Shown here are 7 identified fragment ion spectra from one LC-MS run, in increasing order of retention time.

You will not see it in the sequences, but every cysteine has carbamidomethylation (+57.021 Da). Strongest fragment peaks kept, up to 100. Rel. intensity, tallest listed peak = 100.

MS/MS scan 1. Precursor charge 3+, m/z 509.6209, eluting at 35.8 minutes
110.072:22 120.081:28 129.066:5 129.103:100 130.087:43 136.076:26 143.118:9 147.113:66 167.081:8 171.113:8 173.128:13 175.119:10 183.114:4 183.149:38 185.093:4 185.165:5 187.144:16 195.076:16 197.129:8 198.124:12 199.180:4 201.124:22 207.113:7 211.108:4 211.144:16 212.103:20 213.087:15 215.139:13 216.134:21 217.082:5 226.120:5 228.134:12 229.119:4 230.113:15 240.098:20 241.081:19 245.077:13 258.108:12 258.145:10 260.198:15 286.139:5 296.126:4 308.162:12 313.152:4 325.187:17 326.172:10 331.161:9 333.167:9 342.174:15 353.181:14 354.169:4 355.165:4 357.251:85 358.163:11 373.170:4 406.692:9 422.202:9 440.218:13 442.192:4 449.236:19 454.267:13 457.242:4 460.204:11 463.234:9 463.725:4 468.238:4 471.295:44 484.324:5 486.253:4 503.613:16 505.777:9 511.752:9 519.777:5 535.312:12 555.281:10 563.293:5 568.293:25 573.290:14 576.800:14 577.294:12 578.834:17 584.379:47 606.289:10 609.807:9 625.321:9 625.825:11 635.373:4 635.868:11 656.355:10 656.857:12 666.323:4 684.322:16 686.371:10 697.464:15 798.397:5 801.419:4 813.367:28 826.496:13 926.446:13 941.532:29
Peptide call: QEISKDELLNPIK
Certainty: 99%
Formula: C67H115N17O23; Error: +3.7 ppm
Labelled peaks: 129.103 -> y1-H2O, 130.087 -> y1-NH3, 147.113 -> y1, 173.128 -> internal IS-CO, 183.114 -> internal IS-H2O, 183.149 -> internal PI-CO, 198.124 -> internal SK-H2O, 201.124 -> internal IS, 211.144 -> internal PI, 212.103 -> internal NP, 216.134 -> internal SK, 217.082 -> internal DE-CO, 228.134 -> internal LN, 230.113 -> a2, 240.098 -> b2-H2O, 241.081 -> b2-NH3, 245.077 -> internal DE, 258.108 -> b2, 260.198 -> y2, 313.152 -> internal SKD-H2O, 325.187 -> internal LNP, 331.161 -> internal SKD, 342.174 -> b6-H2O^2+, 353.181 -> b3-H2O, 354.169 -> b3-NH3, 355.165 -> internal KDE-H2O, 357.251 -> y3, 358.163 -> internal DEL, 373.170 -> internal KDE, 406.692 -> b7-H2O^2+, 440.218 -> b4-H2O, 454.267 -> y4-NH3, 460.204 -> internal SKDE, 463.234 -> b8-H2O^2+, 463.725 -> b8-NH3^2+, 471.295 -> y4, 503.613 -> prec-H2O^3+, 519.777 -> b9-H2O^2+, 535.312 -> y9^2+, 576.800 -> b10-H2O^2+, 577.294 -> b10-NH3^2+, 578.834 -> y10^2+, 584.379 -> y5, 625.321 -> b11-H2O^2+, 625.825 -> b11-NH3^2+, 635.373 -> y11^2+, 684.322 -> b6-NH3, 697.464 -> y6, 813.367 -> b7-NH3, 826.496 -> y7, 926.446 -> b8-NH3, 941.532 -> y8

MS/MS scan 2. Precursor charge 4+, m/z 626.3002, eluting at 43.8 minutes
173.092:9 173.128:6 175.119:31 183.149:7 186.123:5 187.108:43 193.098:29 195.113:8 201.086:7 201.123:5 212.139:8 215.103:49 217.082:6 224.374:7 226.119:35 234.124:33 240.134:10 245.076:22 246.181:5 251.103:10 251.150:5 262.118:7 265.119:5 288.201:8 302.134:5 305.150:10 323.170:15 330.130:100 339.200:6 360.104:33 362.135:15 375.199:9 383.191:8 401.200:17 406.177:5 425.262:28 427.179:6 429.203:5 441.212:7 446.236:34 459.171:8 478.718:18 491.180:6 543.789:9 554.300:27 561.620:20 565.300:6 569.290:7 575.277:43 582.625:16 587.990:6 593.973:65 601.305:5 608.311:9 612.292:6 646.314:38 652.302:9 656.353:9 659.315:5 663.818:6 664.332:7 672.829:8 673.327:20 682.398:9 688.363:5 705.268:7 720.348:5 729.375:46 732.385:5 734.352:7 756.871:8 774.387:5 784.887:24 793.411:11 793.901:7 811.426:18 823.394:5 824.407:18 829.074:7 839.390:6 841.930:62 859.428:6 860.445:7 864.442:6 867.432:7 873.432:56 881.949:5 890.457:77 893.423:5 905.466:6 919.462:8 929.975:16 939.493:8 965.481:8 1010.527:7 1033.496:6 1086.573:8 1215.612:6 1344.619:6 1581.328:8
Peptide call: VDEDYTPPQIEEFQEKEHLR
Certainty: 99%
Formula: C110H164N28O39; Error: +0.3 ppm
Labelled peaks: 175.119 -> y1, 187.108 -> a2, 215.103 -> b2, 288.201 -> y2, 323.170 -> internal PPQ, 339.200 -> internal PQI, 360.104 -> internal DED, 425.262 -> y3, 459.171 -> b4, 543.789 -> y8^2+, 554.300 -> y4, 561.620 -> y13^3+, 565.300 -> internal PPQIE, 593.973 -> y14^3+, 608.311 -> y9^2+, 663.818 -> y10-H2O^2+, 672.829 -> y10^2+, 682.398 -> y5, 705.268 -> b6-H2O, 720.348 -> y17^3+, 729.375 -> y11^2+, 784.887 -> y12-NH3^2+, 793.411 -> y12^2+, 841.930 -> y13^2+, 881.949 -> y14-NH3^2+, 890.457 -> y14^2+, 939.493 -> y7, 1086.573 -> y8, 1215.612 -> y9

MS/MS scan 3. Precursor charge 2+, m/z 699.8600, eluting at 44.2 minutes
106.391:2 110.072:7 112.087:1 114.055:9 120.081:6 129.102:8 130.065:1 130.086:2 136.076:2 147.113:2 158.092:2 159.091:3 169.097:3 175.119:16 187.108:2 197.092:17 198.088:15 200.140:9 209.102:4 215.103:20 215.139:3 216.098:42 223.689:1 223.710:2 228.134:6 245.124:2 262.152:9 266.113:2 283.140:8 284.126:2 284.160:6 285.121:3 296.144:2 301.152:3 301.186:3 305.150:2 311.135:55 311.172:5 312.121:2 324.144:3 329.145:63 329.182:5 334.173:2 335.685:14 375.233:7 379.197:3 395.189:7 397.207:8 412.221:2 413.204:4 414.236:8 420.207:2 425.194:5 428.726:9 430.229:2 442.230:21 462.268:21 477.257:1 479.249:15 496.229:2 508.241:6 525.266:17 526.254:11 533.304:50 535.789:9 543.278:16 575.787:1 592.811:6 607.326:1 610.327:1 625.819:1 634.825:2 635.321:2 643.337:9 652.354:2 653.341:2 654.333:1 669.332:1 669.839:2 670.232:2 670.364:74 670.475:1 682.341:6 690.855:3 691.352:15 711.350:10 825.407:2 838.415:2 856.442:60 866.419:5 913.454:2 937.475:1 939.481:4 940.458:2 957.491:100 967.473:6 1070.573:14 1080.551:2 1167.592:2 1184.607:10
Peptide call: (+42.01)-ATNITWHASLSR
Certainty: 99%
Formula: C61H95N19O19; Error: +0.2 ppm
Labelled peaks: 110.072 -> H immonium, 112.087 -> R-NH3 immonium, 114.055 -> b1, 158.092 -> y1-NH3, 159.091 -> W immonium, 175.119 -> y1, 187.108 -> a2, 197.092 -> b2-H2O, 198.088 -> internal TN-H2O, 200.140 -> internal NI-CO, 209.102 -> internal HA, 215.103 -> b2, 215.139 -> internal IT, 216.098 -> internal TN, 228.134 -> internal NI, 245.124 -> y2-NH3, 262.152 -> y2, 301.152 -> a3, 311.135 -> b3-H2O, 311.172 -> internal TNI-H2O, 312.121 -> b3-NH3, 324.144 -> internal WH, 329.145 -> b3, 329.182 -> internal TNI, 335.685 -> y6^2+, 375.233 -> y3, 414.236 -> a4, 420.207 -> y7-NH3^2+, 425.194 -> b7-NH3^2+, 428.726 -> y7^2+, 430.229 -> internal TNIT, 442.230 -> b4, 462.268 -> y4, 479.249 -> y8^2+, 496.229 -> internal TWHA, 525.266 -> b5-H2O, 526.254 -> b5-NH3, 533.304 -> y5, 535.789 -> y9^2+, 543.278 -> b5, 592.811 -> y10^2+, 634.825 -> y11-NH3^2+, 635.321 -> y11-NH3^2+ M+1, 643.337 -> y11^2+, 652.354 -> y6-H2O, 653.341 -> y6-NH3, 670.364 -> y6, 690.855 -> prec-H2O^2+, 691.352 -> prec-NH3^2+, 711.350 -> b6-H2O, 856.442 -> y7, 866.419 -> b7, 939.481 -> y8-H2O, 940.458 -> y8-NH3, 957.491 -> y8, 1070.573 -> y9, 1167.592 -> y10-NH3, 1184.607 -> y10

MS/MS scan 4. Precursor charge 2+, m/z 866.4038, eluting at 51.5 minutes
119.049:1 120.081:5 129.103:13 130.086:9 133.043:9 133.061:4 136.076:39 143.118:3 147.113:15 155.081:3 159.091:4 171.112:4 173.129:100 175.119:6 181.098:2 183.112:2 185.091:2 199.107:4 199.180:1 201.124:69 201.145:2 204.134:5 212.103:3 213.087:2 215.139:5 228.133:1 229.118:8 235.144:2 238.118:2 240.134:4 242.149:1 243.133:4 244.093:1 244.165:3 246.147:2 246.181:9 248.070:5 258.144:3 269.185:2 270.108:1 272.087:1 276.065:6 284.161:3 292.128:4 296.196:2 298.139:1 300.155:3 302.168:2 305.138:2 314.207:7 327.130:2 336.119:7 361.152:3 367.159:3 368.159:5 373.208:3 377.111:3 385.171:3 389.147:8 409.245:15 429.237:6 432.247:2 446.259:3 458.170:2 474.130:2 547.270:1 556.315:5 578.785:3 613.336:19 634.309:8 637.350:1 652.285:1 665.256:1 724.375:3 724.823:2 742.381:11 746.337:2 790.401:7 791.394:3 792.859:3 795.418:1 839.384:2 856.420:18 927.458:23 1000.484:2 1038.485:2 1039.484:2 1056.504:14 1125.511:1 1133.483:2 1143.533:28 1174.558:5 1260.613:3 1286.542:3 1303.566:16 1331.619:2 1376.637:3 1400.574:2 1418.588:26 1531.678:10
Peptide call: SILDCSEANEGFYVK
Certainty: 99%
Formula: C75H114N18O27S; Error: +6.3 ppm
Labelled peaks: 120.081 -> F immonium, 129.103 -> y1-H2O, 130.086 -> y1-NH3, 133.043 -> C(cam) immonium, 136.076 -> Y immonium, 147.113 -> y1, 173.129 -> a2, 183.112 -> b2-H2O, 201.124 -> b2, 229.118 -> internal LD, 244.093 -> internal NE, 246.181 -> y2, 248.070 -> internal CS, 276.065 -> internal DC, 296.196 -> b3-H2O, 314.207 -> b3, 368.159 -> internal GFY, 377.111 -> internal CSE, 389.147 -> internal LDC, 409.245 -> y3, 429.237 -> b4, 556.315 -> y4, 613.336 -> y5, 652.285 -> y11^2+, 742.381 -> y6, 856.420 -> y7, 927.458 -> y8, 1038.485 -> y9-H2O, 1039.484 -> y9-NH3, 1056.504 -> y9, 1143.533 -> y10, 1286.542 -> y11-NH3, 1303.566 -> y11, 1400.574 -> y12-H2O, 1418.588 -> y12, 1531.678 -> y13

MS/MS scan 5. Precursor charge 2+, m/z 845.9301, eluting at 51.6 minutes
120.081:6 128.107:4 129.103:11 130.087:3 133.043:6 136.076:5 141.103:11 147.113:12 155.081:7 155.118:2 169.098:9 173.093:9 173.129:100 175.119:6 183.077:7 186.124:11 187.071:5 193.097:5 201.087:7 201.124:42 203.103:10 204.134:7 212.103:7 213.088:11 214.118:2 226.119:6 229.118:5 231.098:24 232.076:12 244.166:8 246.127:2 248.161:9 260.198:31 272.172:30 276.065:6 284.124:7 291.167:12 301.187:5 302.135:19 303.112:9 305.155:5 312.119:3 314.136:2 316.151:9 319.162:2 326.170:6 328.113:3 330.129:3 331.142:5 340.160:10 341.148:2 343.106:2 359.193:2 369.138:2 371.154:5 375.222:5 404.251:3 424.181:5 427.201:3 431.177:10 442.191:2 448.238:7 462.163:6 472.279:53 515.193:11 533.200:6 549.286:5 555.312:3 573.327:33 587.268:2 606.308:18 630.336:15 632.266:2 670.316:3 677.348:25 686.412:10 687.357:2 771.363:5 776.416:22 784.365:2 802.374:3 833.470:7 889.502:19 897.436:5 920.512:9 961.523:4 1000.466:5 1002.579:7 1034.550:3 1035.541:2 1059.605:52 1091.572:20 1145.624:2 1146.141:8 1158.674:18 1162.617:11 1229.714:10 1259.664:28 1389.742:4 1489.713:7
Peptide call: TEACAVGLLVAGTAETK
Certainty: 90%
Formula: C71H123N19O26S; Error: -8.9 ppm
Labelled peaks: 129.103 -> y1-H2O, 130.087 -> y1-NH3, 133.043 -> C(cam) immonium, 147.113 -> y1, 203.103 -> a2, 213.088 -> b2-H2O, 231.098 -> b2, 248.161 -> y2, 284.124 -> b3-H2O, 302.135 -> b3, 303.112 -> internal ACA, 331.142 -> internal CAV, 359.193 -> y3-H2O, 448.238 -> y4, 462.163 -> b4, 515.193 -> b5-H2O, 533.200 -> b5, 549.286 -> y5, 606.308 -> y6, 632.266 -> b6, 677.348 -> y7, 776.416 -> y8, 784.365 -> b8-H2O, 802.374 -> b8, 889.502 -> y9, 897.436 -> b9-H2O, 1002.579 -> y10, 1059.605 -> y11, 1158.674 -> y12, 1229.714 -> y13, 1389.742 -> y14

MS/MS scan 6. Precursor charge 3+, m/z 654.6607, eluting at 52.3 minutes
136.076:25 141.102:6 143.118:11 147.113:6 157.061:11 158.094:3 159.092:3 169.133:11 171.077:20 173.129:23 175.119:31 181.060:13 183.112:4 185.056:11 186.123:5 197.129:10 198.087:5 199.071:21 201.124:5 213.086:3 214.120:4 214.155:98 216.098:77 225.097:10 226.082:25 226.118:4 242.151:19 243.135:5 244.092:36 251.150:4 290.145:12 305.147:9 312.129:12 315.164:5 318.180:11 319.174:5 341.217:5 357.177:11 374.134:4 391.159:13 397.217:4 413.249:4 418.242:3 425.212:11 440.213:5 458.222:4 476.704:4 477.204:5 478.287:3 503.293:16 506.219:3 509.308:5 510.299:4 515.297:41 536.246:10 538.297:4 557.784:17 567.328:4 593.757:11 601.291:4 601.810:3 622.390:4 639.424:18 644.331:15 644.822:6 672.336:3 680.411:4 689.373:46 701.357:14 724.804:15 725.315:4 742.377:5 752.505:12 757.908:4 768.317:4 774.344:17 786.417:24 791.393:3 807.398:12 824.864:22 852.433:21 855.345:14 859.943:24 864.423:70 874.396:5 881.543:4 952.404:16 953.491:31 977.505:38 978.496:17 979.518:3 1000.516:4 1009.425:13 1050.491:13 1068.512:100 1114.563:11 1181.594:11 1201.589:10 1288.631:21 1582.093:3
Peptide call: NEFGLISSHLGYEPVGSR
Certainty: 99%
Formula: C87H132N24O28; Error: -2.0 ppm
Labelled peaks: 136.076 -> Y immonium, 158.094 -> y1-NH3, 175.119 -> y1, 216.098 -> a2, 226.082 -> b2-H2O, 244.092 -> b2, 312.129 -> internal SSH, 318.180 -> internal FGL, 319.174 -> y3, 374.134 -> b3-NH3, 391.159 -> b3, 418.242 -> y4, 425.212 -> internal ISSH, 515.297 -> y5, 557.784 -> y10^2+, 601.291 -> y11^2+, 644.331 -> y6, 644.822 -> y12^2+, 701.357 -> y13^2+, 757.908 -> y14^2+, 786.417 -> y15^2+, 807.398 -> y7, 859.943 -> y16^2+, 864.423 -> y8, 977.505 -> y9, 1114.563 -> y10, 1201.589 -> y11, 1288.631 -> y12

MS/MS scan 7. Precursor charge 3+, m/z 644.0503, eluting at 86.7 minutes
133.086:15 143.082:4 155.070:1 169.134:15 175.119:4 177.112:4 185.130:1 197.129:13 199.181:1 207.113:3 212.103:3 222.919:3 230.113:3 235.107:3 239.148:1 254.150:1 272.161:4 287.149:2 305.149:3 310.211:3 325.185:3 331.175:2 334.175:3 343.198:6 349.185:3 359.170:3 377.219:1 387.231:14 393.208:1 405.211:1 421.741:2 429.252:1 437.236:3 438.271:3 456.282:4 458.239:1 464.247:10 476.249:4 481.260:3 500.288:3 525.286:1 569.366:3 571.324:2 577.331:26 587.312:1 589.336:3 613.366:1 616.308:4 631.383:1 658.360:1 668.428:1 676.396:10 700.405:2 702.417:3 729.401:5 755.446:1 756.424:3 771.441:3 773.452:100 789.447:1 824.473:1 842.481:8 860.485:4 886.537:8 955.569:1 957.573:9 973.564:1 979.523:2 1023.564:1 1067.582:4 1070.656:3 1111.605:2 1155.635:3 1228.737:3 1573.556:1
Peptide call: AASFVLLSALAIPVISTTR
Certainty: 99%
Formula: C89H152N22O25; Error: -0.4 ppm
Labelled peaks: 143.082 -> b2, 169.134 -> internal PV-CO, 175.119 -> y1, 185.130 -> internal AL, 197.129 -> internal PV, 207.113 -> internal SF-CO, 212.103 -> b3-H2O, 230.113 -> b3, 235.107 -> internal SF, 254.150 -> internal LSA-H2O, 272.161 -> internal LSA, 310.211 -> internal IPV, 334.175 -> internal SFV, 343.198 -> internal SALA, 359.170 -> b4-H2O, 377.219 -> y3, 387.231 -> y7^2+, 405.211 -> internal ASFV, 458.239 -> b5-H2O, 464.247 -> y4, 476.249 -> b5, 571.324 -> b6-H2O, 577.331 -> y5, 589.336 -> b6, 676.396 -> y6, 702.417 -> b7, 755.446 -> y7-H2O, 756.424 -> y7-NH3, 771.441 -> b8-H2O, 773.452 -> y7, 789.447 -> b8, 842.481 -> b9-H2O, 860.485 -> b9, 886.537 -> y8, 955.569 -> b10-H2O, 957.573 -> y9, 973.564 -> b10, 1070.656 -> y10, 1228.737 -> y12

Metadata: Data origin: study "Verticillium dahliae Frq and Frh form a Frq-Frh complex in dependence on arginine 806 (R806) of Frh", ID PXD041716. Material from Verticillium dahliae JR2 was analysed. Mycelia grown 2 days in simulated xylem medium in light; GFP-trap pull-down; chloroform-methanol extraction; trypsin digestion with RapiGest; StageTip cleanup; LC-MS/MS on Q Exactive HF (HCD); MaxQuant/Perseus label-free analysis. Sample conditions: strain: JR2; material: mycelium; medium: simulated xylem medium (liquid); time: 2 days. Proteins were subjected to digestion with trypsin. These are HCD spectra acquired on Q Exactive HF.